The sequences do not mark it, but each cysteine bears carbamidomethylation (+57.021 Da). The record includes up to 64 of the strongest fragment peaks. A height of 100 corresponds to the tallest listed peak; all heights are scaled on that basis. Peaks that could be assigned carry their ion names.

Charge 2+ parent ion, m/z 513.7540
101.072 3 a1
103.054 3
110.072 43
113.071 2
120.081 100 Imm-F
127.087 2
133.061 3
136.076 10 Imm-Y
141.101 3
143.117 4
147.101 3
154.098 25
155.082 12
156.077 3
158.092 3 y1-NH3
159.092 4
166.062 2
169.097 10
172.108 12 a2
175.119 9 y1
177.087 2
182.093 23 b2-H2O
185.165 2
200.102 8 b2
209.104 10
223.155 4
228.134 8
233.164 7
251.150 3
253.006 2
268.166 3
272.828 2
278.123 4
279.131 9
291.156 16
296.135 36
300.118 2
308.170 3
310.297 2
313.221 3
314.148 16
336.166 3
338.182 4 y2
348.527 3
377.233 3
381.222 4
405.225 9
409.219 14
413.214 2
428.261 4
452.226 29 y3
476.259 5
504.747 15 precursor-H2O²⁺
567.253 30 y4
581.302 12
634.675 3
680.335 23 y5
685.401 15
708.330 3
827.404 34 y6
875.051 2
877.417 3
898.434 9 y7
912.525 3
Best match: QAFLDNYR [99%]
Modified residues: none; Error: +0.4 ppm; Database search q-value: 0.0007

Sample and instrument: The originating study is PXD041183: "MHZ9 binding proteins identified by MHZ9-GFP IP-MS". Origin (species): Oryza sativa. Sample conditions: material: etiolated seedlings; treatment: ethylene; dose: 10 μL/L; time: 8 h ethylene, 2-day-old seedlings; extract: GFP-Trap immunoprecipitation. Digestion protease: trypsin. The measurements were made on Q Exactive.